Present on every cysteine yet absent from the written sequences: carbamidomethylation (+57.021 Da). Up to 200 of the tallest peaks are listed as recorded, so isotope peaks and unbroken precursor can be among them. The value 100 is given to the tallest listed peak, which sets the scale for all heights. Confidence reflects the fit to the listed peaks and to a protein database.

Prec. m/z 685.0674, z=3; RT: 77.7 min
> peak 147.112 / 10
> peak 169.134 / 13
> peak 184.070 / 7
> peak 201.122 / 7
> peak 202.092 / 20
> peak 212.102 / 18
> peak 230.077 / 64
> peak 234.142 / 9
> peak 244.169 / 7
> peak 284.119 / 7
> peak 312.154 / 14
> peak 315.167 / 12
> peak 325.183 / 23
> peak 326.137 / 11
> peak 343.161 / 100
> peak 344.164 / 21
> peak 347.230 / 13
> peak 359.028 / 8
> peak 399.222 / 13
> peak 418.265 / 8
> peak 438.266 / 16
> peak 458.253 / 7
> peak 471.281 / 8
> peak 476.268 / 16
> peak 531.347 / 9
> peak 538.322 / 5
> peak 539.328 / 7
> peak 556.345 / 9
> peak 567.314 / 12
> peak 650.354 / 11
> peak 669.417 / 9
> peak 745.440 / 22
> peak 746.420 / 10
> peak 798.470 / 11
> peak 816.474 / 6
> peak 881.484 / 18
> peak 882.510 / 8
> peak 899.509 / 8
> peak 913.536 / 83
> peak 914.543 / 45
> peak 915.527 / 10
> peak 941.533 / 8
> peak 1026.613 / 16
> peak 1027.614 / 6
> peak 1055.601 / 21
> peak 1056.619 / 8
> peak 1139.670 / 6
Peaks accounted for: 147.112 [y1] | 201.122 [y4-NH3(2+)] | 212.102 [internal GGP] | 234.142 [y2] | 312.154 [internal PVD] | 347.230 [y3] | 399.222 [internal DVLA] | 418.265 [y4] | 438.266 [b4-NH3] | 471.281 [y9(2+)] | 531.347 [y5] | 538.322 [b5-H2O] | 539.328 [b5-NH3] | 556.345 [b5] | 669.417 [b6] | 745.440 [y7] | 798.470 [b7] | 882.510 [b8-NH3] | 899.509 [b8] | 1027.614 [a10] | 1055.601 [b10]
Ranked matches:
- KIVNTLETVGGPVDVLAISK	very high
Modifications: none
Formula: C92H161N23O29
Mass error: -1.3 ppm
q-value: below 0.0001
Protein match: Uncharacterized protein (SP_1145, A0A0H2UQ82)
Species: Streptococcus pneumoniae

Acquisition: This one is from Streptococcus pneumoniae TIGR4. Recorded for this sample: strain: TIGR4; material: purified 70S ribosome; genotype: wild type; extract: in-gel trypsin digest, three gel slices. Proteolytic enzyme: trypsin. Instrument | Q Exactive HF.